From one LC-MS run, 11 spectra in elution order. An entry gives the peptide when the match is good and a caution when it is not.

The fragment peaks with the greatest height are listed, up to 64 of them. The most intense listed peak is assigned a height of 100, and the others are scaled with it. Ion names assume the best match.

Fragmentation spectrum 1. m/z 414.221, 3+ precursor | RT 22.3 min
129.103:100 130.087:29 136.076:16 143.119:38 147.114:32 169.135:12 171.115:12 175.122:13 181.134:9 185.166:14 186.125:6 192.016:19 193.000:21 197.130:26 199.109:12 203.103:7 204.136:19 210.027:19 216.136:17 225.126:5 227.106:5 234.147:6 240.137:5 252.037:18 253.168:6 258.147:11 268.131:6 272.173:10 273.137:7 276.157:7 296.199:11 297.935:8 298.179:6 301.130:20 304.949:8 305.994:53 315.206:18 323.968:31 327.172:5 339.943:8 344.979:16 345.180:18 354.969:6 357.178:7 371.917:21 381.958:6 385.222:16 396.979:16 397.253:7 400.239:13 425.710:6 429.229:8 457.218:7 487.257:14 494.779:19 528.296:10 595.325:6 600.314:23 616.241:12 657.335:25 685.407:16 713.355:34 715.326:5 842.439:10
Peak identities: y1 +K at 147.114, y2 +G at 204.136, y5 +GPE at 487.257, y7 +PE at 713.355, y7++ at 357.178, y8++ +H at 425.710, b4 at 528.296, y1-H2O at 129.103, y1-NH3 at 130.087, y2-H2O at 186.125, Y immonium at 136.076
Likeliest peptide: VKYHPEGPEGK [likely]
Observed mass: 1239.641 Da

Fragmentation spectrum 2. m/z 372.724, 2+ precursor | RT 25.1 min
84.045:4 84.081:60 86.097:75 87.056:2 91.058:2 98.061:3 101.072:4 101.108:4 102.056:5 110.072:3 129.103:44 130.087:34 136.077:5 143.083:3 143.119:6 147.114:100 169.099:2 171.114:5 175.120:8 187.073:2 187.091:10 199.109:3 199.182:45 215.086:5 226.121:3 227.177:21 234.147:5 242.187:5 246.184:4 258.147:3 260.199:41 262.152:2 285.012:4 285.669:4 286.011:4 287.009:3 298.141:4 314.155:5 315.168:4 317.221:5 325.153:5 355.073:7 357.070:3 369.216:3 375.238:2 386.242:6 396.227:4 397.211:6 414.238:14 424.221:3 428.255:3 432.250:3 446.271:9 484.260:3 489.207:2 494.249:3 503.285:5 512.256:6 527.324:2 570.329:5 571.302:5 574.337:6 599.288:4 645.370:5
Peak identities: y1 +R at 175.120, y2 +S at 262.152, y3 +L at 375.238, y4 +A at 446.271, y5 +Q at 574.337, y6 +A at 645.370, b2 +VA at 171.114, b6 at 570.329, a2 at 143.119, Q-NH3 immonium at 84.045, L/I immonium at 86.097, Q immonium at 101.072
Likeliest peptide: VAQALSR [likely]
Observed mass: 743.433 Da

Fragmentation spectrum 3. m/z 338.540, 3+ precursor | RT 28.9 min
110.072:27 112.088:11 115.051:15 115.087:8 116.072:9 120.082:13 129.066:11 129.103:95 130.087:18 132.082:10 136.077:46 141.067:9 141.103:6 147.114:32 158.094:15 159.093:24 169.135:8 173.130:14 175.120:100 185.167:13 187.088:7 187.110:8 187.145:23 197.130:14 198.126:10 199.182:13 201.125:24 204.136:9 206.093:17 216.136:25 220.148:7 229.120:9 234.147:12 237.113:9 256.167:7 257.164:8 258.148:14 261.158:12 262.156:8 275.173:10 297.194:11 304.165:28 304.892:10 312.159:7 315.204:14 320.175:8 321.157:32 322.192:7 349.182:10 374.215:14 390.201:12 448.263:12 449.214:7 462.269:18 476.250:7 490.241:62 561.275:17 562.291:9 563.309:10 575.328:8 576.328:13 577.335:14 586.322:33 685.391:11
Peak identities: y1 +K at 147.114, y2 +Q at 275.173, y3 +D at 390.201, y5 +PV at 586.322, y6 +V at 685.391, b2 +IS at 201.125, y1-H2O at 129.103, y1-NH3 at 130.087, y2-H2O at 257.164, y2-NH3 at 258.148, y3-NH3++ at 187.088, a2 at 173.130
Likeliest peptide: ISKVPVDQK [probable]
Modifications: none
Observed mass: 1012.598 Da

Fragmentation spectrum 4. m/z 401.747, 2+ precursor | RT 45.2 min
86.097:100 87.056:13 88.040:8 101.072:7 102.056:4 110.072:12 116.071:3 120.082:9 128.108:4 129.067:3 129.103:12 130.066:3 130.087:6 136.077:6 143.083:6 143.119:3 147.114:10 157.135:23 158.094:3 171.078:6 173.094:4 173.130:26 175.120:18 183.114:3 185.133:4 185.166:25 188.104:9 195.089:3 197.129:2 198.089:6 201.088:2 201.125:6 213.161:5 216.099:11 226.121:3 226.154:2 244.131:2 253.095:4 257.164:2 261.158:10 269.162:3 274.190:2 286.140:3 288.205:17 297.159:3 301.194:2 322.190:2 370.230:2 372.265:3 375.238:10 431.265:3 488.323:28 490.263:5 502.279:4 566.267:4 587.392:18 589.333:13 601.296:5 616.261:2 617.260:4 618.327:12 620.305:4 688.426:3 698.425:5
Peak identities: y1 +R at 175.120, y2 +V at 274.190, y3 +T at 375.238, y4 +L at 488.323, y5 +V at 587.392, b2 +NT at 216.099, y1-NH3 at 158.094, y2-NH3 at 257.164, b2-H2O at 198.089, b3-H2O at 297.159, a1 at 87.056, a2 at 188.104, internal TV-CO at 173.130, internal TV-H2O at 183.114, internal VL-CO at 185.166, internal TV at 201.125, internal VL at 213.161, L/I immonium at 86.097
Likeliest peptide: NTVLTVR [probable]
Modifications: none
Observed mass: 801.479 Da

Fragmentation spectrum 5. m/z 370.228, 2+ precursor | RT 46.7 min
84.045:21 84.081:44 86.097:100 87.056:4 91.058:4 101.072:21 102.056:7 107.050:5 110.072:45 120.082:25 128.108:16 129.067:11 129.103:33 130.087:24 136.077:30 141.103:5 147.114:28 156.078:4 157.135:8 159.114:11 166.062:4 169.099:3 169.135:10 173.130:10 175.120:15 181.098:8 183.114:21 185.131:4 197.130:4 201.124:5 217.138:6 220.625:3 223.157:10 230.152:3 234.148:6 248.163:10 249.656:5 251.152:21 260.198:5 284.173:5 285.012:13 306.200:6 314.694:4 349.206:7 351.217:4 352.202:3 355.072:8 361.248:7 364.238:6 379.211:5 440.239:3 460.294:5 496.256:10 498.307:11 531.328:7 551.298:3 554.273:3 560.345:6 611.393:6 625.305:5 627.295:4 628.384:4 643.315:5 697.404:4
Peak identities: y1 +K at 147.114, y2 +T at 248.163, y3 +I at 361.248, y5 +HI at 611.393, y5++ at 306.200, b2 +GA at 129.067, b4 +HI at 379.211, y1-H2O at 129.103, y1-NH3 at 130.087, y2-H2O at 230.152, a2 at 101.072, a4 at 351.217, internal HII at 364.238, K-NH3 immonium at 84.081, L/I immonium at 86.097, H immonium at 110.072
Likeliest peptide: GAHIITK [unlikely]; else GAIHITK [unlikely]
These differ by one swap of neighbours.
Observed mass: 738.441 Da

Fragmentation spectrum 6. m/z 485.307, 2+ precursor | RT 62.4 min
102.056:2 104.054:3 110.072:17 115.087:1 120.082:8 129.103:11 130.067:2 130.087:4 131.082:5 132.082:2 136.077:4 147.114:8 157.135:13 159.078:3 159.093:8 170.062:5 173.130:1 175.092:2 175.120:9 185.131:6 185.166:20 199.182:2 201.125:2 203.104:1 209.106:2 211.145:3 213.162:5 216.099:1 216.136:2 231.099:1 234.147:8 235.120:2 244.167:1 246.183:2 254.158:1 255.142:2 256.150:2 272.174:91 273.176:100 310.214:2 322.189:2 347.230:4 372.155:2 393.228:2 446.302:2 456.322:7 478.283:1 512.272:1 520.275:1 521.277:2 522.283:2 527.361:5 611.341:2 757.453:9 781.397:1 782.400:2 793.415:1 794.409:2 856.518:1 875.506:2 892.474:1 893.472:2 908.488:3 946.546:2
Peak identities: y1 +K at 147.114, y2 +V at 246.183, y4 +PL at 456.322, y5 +A at 527.361, y7 +TE at 757.453, y8 +V at 856.518, b2 +LV at 213.162, b6 at 611.341, y1-H2O at 129.103, y1-NH3 at 130.087, a2 at 185.166, E immonium at 102.056
Likeliest peptide: LVTEAPLVK [probable]
Modifications: none
Observed mass: 968.599 Da

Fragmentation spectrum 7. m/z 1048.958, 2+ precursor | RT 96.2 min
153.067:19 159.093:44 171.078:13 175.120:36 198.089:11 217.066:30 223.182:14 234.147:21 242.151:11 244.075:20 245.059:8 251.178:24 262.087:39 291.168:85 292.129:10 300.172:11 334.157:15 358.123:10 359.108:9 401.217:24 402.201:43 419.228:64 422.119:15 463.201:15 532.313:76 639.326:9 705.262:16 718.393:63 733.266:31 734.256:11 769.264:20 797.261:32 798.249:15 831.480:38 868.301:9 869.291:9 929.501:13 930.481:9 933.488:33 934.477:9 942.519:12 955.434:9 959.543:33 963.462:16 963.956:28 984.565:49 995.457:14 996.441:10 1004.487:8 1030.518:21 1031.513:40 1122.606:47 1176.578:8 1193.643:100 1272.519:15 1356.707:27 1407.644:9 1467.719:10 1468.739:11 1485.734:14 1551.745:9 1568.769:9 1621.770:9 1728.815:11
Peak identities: none made
Likeliest peptide: unassigned
Observed mass: 2095.901 Da

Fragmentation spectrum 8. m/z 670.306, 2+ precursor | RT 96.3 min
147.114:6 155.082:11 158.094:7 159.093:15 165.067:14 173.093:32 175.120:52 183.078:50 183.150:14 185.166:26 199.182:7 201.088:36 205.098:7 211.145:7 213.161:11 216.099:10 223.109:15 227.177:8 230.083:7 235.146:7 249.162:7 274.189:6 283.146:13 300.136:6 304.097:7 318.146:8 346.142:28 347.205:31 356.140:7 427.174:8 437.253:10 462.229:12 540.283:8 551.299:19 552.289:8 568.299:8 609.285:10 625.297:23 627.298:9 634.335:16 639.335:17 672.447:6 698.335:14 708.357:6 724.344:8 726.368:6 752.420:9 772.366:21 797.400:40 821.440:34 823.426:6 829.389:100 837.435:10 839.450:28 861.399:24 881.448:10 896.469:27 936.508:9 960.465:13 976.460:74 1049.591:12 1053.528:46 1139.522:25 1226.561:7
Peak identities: none made
Likeliest peptide: no confident match
Observed mass: 1338.597 Da

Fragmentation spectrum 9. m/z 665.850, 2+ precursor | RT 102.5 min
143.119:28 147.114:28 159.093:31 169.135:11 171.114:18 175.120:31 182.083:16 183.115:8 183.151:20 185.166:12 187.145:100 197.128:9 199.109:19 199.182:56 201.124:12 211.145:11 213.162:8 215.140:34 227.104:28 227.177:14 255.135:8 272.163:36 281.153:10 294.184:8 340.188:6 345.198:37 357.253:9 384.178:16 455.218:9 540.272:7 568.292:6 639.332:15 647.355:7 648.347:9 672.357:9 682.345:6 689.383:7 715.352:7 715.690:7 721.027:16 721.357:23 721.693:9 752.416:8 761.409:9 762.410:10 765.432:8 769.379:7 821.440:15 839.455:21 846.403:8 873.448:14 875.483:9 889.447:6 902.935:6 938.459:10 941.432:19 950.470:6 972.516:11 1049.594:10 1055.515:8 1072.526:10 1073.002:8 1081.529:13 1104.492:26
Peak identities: none made
Likeliest peptide: unknown
Observed mass: 1329.685 Da

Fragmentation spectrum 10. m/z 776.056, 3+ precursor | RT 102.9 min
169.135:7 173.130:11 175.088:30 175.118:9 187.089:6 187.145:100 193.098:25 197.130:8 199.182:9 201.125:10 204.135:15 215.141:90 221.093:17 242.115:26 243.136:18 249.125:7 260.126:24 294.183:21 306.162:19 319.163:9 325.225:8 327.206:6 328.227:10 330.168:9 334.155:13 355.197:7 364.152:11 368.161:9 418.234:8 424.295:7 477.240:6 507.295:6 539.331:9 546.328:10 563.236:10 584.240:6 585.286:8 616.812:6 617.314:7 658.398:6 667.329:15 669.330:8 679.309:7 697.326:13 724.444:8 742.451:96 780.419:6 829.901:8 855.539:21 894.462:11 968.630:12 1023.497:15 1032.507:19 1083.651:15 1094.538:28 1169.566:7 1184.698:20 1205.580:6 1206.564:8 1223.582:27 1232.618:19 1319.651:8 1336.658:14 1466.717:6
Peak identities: none made
Likeliest peptide: unassigned
Observed mass: 2325.146 Da

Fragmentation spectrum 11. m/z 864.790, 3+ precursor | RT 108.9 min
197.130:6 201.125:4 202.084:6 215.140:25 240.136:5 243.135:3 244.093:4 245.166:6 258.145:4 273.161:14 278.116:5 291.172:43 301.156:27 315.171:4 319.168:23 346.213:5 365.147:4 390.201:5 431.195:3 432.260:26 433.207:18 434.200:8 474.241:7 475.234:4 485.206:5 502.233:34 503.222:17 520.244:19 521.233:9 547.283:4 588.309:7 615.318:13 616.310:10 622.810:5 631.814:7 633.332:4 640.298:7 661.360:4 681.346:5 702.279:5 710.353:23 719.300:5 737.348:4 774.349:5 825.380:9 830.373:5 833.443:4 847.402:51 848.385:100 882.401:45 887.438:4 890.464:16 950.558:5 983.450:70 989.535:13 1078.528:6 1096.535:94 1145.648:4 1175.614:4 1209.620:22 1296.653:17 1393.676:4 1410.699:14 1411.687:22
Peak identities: y3 +AQK at 346.213, y6 +DSI at 661.360, y8 +TA at 833.443, y9 +G at 890.464, y10 +V at 989.535, y23++ at 1175.614, b2 +EI at 243.135, y2-NH3 at 258.145, a2 at 215.140
Likeliest peptide: EIPAANEVQHTLSNVVGTADSIAQK [likely]
Observed mass: 2591.348 Da

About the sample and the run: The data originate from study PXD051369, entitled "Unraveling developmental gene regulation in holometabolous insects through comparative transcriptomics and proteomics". Source species: Bombyx mori. Developmental time course of the silkworm Bombyx mori covering egg, larval, pupal and adult stages, profiled by paired proteomics and 3' RNA-seq from the same whole-animal samples. Five pooled replicates per timepoint were measured by label-free single-shot proteomics to characterise stage-specific protein dynamics and compare them with transcripts and with Drosophila melanogaster. Sample conditions: material: whole animal; time: egg, freshly laid (white); stage: egg. Digestion: trypsin. Acquired on Orbitrap Exploris 480 with HCD.